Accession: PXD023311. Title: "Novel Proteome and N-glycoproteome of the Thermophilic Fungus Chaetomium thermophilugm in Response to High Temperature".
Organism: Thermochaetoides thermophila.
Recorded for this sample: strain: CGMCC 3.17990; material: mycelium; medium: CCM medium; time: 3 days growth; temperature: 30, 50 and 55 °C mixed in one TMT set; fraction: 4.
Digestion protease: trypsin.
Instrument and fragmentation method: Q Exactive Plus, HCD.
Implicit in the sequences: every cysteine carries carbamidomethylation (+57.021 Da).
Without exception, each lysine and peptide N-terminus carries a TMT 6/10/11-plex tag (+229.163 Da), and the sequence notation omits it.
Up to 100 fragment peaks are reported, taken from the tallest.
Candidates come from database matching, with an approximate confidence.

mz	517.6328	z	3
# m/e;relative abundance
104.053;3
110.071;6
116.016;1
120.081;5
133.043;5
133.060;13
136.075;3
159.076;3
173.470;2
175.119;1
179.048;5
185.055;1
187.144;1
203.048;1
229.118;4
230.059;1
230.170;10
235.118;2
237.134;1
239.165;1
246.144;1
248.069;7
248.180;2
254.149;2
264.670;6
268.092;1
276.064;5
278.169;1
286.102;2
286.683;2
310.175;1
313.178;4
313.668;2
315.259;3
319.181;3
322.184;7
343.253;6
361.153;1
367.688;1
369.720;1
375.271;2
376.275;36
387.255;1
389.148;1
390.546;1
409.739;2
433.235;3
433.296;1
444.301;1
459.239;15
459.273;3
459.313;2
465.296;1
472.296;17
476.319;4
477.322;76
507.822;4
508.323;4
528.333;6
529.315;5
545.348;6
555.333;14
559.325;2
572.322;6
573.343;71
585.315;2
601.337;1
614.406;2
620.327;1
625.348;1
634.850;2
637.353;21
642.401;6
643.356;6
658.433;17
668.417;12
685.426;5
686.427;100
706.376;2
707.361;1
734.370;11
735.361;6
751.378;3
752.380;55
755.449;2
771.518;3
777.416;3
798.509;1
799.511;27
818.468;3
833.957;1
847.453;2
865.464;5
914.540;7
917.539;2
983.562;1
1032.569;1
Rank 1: IETLLN(+0.98)CTK
How sure: high, 99%
Modifications: deamidation on N6; Formula: C62[13C]8H121N13[15N]2O21S; Calculated mass: 1549.8791 Da; Precursor mass error: -1.6 ppm; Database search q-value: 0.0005; Taxon: Chaetomium thermophilum; Stretches of unproven order: none
Ions assigned:
* 376.28 = y1
* 477.32 = y2
* 239.17 = y2²⁺
* 637.35 = y3
* 319.18 = y3²⁺
* 752.38 = y4
* 865.46 = y5
* 433.24 = y5²⁺
* 343.25 = b1
* 472.30 = b2
* 573.34 = b3
* 686.43 = b4
* 799.51 = b5
* 914.54 = b6
* 459.31 = y2-H2O
* 620.33 = y3-NH3
* 310.18 = y3-H2O²⁺
* 734.37 = y4-H2O
* 367.69 = y4-H2O²⁺
* 847.45 = y5-H2O
* 555.33 = b3-H2O
* 668.42 = b4-H2O
* 315.26 = a1
* 444.30 = a2
* 545.35 = a3
* 658.43 = a4
* 771.52 = a5
* 229.12 = internal LN(+0.98)
* 248.07 = internal N(+0.98)C-CO
* 276.06 = internal N(+0.98)C
* 389.15 = internal LN(+0.98)C
* 133.04 = imm C(cam)
* 230.17 = cleaved tag